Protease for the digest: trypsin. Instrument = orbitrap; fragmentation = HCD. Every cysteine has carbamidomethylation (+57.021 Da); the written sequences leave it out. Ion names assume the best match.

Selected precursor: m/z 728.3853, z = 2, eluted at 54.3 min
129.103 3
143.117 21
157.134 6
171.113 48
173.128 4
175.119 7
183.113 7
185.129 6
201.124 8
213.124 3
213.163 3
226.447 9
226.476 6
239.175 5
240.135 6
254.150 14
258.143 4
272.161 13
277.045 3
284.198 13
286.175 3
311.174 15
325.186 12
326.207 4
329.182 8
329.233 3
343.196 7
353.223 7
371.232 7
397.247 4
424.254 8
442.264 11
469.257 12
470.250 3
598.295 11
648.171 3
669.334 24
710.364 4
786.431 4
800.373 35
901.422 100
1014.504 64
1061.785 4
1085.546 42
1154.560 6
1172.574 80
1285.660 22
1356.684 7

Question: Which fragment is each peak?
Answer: y1 +R (175.12), y3 +FF (469.26), y4 +E (598.30), y5 +A (669.33), y6 +M (800.37), y7 +T (901.42), y8 +L (1014.50), y9 +A (1085.55), y10 +S (1172.57), y11 +L (1285.66), y12 +A (1356.68), b2 +VA (171.11), b3 +L (284.20), b4 +S (371.23), b5 +A (442.26), y10-H2O (1154.56), b4-H2O (353.22), b5-H2O (424.25), a2 (143.12), internal AL-CO (157.13), internal LS-CO (173.13), internal LS-H2O (183.11), internal AL (185.13), internal LS (201.12), internal ALS-H2O (254.15), internal ALS (272.16), internal ALT (286.18), internal ALSA (343.20)

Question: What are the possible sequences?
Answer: VALSALTMAEFFR
Estimated probability: 0.99

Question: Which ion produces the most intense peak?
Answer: That's y7 at m/z 901.422, in other words the last 7 residues (TMAEFFR), charge 1+.